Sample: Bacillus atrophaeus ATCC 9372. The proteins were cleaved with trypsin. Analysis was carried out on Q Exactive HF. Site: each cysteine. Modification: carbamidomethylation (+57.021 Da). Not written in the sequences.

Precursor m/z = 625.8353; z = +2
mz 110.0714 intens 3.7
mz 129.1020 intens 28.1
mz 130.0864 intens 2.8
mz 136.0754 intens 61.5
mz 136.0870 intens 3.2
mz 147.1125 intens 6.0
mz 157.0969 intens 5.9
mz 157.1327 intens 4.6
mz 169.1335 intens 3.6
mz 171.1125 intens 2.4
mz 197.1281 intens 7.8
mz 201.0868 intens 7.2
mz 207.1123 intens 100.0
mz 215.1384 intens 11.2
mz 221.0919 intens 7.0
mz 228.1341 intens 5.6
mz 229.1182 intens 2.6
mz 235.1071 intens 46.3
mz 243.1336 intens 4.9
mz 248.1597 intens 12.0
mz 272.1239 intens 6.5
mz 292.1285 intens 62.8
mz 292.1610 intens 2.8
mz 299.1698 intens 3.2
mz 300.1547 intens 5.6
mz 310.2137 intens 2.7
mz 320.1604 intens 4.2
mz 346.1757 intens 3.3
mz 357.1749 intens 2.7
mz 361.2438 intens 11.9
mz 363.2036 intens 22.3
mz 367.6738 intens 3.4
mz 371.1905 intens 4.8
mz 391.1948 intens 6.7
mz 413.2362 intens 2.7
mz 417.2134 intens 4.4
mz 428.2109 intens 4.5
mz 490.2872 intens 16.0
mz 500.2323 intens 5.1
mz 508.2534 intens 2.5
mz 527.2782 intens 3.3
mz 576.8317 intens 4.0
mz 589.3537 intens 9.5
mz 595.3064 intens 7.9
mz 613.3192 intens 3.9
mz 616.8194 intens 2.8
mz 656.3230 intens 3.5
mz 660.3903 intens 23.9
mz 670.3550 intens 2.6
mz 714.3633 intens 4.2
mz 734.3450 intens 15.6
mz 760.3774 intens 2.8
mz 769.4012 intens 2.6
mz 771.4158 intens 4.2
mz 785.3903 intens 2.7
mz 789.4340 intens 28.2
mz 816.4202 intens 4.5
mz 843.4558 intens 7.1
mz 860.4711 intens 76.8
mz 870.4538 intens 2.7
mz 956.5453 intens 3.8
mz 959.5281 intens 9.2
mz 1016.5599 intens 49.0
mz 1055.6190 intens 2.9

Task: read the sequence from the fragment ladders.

Precursor m/z 625.8353 at 2+ works out to 1249.656 Da neutral mass.

The y ladder begins at 19.018 (water plus a proton) and is read from the C-terminus:
y1 147.1125: +128.0947 = K
y2 248.1597: +101.0472 = T
y3 361.2438: +113.0841 = L/I
y4 490.2872: +129.0434 = E
y5 589.3537: +99.0665 = V
y6 660.3903: +71.0366 = A
y7 789.4340: +129.0437 = E
y8 860.4711: +71.0371 = A
y 1016.5599: +156.0888 = tentatively R, or G + V, order unknown
From: last y ion; to: whole peptide (MH+); difference: 234.10 = tentatively A + Y, or F + S, or H + P, order unknown

b ladder (N-terminus first), start = proton (1.007):
b2 235.1071: +234.0998 = tentatively A + Y, or F + S, or H + P, order unknown
b3 292.1285: +57.0214 = G
b4 391.1948: +99.0663 = V

From these steps alone: [234.0998]GVAEAVELTK. L is written for L/I.

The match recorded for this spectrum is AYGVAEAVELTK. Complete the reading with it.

The gap of 234.0998 is AY, calculated 234.100.
Peptide mass: 1249.655 Da (calculated).

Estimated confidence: 99%
Matched peaks:
129.1020,y1-H2O
130.0864,y1-NH3
136.0754,immonium Y
147.1125,y1
157.0969,internal GV
171.1125,internal VA
197.1281,internal LT-H2O
201.0868,internal AE
207.1123,a2
215.1384,internal LT
221.0919,internal YG
228.1341,internal GVA
229.1182,internal VE
235.1071,b2
243.1336,internal EL
248.1597,y2
272.1239,internal AEA
292.1285,b3
300.1547,internal VAE
320.1604,internal YGV
357.1749,internal GVAE
361.2438,y3
363.2036,a4
371.1905,internal VAEA
391.1948,b4
413.2362,internal AVEL
490.2872,y4
589.3537,y5
660.3903,y6
771.4158,y7-H2O
789.4340,y7
860.4711,y8
1016.5599,y10